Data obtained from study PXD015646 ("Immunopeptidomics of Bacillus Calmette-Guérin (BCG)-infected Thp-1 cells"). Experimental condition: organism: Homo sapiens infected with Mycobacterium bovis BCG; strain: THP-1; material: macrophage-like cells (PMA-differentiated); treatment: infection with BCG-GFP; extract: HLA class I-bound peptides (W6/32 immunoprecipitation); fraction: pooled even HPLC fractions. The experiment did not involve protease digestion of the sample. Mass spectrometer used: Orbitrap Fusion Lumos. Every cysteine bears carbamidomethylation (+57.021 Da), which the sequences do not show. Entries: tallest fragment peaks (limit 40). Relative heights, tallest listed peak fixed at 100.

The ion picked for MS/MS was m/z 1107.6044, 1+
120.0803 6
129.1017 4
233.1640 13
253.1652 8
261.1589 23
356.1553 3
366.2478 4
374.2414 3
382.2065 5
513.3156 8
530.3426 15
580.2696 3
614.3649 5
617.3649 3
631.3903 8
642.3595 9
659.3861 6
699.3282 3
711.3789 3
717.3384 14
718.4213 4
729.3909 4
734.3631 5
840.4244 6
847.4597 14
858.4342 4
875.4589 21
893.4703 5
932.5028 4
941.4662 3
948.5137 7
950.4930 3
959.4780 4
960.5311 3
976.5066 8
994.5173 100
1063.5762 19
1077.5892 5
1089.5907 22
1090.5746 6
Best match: FLIRESETL
Confidence: very strong, 99%
Formula: C50H82N12O16
Calculated mass: 1106.5972 Da
Precursor mass error: -0.0 ppm
Share of listed intensity explained: 52%
Cleavages seen: 7 of 8
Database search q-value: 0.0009
From protein: Tyrosine-protein kinase Lyn (LYN, P07948)
Protein positions: 153-161
Precursor neutral mass: 1106.597 Da
Annotation: 734.3631 is y6; 960.5311 is y8; 261.1589 is b2; 374.2414 is b3; 530.3426 is b4; 659.3861 is b5; 875.4589 is b7; 976.5066 is b8; 717.3384 is y6-17; 513.3156 is b4-17; 642.3595 is b5-17; 729.3909 is b6-17; 858.4342 is b7-17; 959.4780 is b8-17; 233.1640 is a2; 631.3903 is a5; 847.4597 is a7; 948.5137 is a8; 1089.5907 is precursor-18; 1090.5746 is precursor-17; 120.0803 is imm. F